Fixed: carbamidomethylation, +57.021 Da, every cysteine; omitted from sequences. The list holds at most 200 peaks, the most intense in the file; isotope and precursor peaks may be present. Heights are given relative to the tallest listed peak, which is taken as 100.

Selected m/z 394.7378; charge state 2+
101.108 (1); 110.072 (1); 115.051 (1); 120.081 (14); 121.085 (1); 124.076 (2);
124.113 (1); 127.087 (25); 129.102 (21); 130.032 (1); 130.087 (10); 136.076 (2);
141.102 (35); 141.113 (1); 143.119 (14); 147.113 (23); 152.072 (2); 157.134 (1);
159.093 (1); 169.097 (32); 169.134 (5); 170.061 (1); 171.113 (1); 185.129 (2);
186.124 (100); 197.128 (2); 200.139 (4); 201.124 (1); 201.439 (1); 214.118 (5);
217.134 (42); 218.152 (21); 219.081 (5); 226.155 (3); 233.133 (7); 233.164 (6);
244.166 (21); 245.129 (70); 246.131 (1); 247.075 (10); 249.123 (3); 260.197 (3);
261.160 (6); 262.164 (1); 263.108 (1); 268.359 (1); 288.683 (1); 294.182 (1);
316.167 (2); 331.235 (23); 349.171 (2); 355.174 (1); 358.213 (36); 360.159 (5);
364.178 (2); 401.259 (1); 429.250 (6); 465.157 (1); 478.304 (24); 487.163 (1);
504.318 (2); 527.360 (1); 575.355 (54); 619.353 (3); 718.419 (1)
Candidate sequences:
* NVPFLAK (99%)
Molecular formula: C38H61N9O9 | Mass error: +2.3 ppm | Order not fixed by the main ion series: N1-V2
Fragment annotation: 147.113 y1 | 218.152 y2 | 331.235 y3 | 478.304 y4 | 575.355 y5 | 214.118 b2 | 129.102 y1-18 | 130.087 y1-17 | 200.139 y2-18 | 201.124 y2-17 | 186.124 a2 | 157.134 int(LA-28) | 169.134 int(VP-28) | 185.129 int(LA) | 197.128 int(VP) | 217.134 int(PF-28) | 233.164 int(FL-28) | 245.129 int(PF) | 261.160 int(FL) | 358.213 int(PFL) | 429.250 int(PFLA) | 101.108 immonium K | 120.081 immonium F | 121.085 immonium F isotope | 246.131 int(PF) isotope | 262.164 int(FL) isotope

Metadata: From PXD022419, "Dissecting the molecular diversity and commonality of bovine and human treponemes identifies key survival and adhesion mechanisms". Sample details: organism: Treponema pedis; material: cell pellet. Digest: trypsin. Measured on Q Exactive.